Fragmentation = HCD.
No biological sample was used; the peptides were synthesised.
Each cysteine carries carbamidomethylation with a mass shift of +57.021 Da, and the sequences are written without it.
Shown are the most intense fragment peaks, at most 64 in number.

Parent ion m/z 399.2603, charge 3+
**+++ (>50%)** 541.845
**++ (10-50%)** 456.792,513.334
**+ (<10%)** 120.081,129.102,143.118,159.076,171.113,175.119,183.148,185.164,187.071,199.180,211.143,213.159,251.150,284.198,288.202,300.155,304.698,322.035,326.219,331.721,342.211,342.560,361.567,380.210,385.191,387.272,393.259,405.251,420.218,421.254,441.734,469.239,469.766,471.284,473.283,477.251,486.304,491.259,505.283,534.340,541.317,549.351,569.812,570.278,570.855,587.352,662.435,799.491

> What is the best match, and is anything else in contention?
LGILHKFVLR (confidence 99%)

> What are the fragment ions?
541.845 -> y9 2+ | 513.334 -> y8 2+ | 456.792 -> y7 2+ | 534.340 -> b5 | 171.113 -> b2 | 662.435 -> b6 | 213.159 -> internal VL | 331.721 -> b6 2+ | 120.081 -> immonium F | 185.164 -> internal VL-CO | 342.560 -> y8 3+ | 143.118 -> a2 | 175.119 -> y1 | 387.272 -> y3 | 361.567 -> y9 3+ | 284.198 -> b3 | 288.202 -> y2 | 799.491 -> y6 | 421.254 -> internal GILH | 405.251 -> b7 2+ | 251.150 -> internal LH | 393.259 -> precursor-H2O 3+